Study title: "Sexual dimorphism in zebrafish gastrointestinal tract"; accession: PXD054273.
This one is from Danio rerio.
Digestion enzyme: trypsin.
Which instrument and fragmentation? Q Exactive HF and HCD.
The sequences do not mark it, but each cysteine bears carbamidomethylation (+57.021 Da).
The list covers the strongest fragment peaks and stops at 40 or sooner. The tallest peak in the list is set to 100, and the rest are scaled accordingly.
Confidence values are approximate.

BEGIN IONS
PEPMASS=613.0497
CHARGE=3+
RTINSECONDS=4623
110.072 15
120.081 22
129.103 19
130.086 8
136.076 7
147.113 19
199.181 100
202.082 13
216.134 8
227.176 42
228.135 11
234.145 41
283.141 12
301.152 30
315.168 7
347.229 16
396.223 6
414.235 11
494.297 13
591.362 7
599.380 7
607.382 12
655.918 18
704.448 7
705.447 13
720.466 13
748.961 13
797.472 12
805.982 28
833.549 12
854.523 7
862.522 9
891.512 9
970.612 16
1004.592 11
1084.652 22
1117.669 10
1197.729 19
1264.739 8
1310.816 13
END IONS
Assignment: ILNSVILNHLLLFISK (near certain, 99%)
Chemical formula: C88H149N21O21 | Monoisotopic mass: 1836.1237 Da | Explained intensity: 92% | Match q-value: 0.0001 | Protein's organism: Danio rerio | Observed mass: 1836.127 Da | Residues whose order the peaks leave open: none
Marked peaks: 147.11 y(1), 234.15 y(2), 347.23 y(3), 494.30 y(4), 607.38 y(5), 720.47 y(6), 833.55 y(7), 970.61 y(8), 1084.65 y(9), 1197.73 y(10), 599.38 y(10) 2+, 1310.82 y(11), 655.92 y(11) 2+, 705.45 y(12) 2+, 748.96 y(13) 2+, 805.98 y(14) 2+, 862.52 y(15) 2+, 227.18 b(2), 1004.59 b(9), 1117.67 b(10), 129.10 y(1)-H2O, 130.09 y(1)-NH3, 216.13 y(2)-H2O, 797.47 y(14)-NH3 2+, 199.18 a(2), 202.08 internal-NS, 228.14 internal-LN, 283.14 internal-NSV-H2O, 301.15 internal-NSV, 315.17 internal-LNS, 414.24 internal-LNSV, 110.07 Imm-H, 120.08 Imm-F